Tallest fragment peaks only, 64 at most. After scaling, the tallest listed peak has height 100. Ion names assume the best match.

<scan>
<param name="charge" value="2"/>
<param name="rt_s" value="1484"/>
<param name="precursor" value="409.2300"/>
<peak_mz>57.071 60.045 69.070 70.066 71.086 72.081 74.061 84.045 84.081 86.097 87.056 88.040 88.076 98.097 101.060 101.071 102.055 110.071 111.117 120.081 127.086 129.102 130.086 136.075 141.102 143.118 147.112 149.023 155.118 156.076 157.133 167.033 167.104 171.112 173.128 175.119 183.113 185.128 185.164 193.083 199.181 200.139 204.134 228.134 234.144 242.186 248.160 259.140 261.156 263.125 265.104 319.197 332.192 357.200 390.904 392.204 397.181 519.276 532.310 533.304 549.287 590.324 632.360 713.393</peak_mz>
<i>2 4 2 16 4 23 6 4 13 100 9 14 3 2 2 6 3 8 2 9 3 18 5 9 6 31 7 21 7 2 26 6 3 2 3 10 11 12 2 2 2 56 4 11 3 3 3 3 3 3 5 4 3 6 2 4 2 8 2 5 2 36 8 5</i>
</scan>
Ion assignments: nothing assigned
Call: not identified

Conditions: The sample: material: lung. The digesting enzyme was trypsin. MS/MS fragmentation: HCD.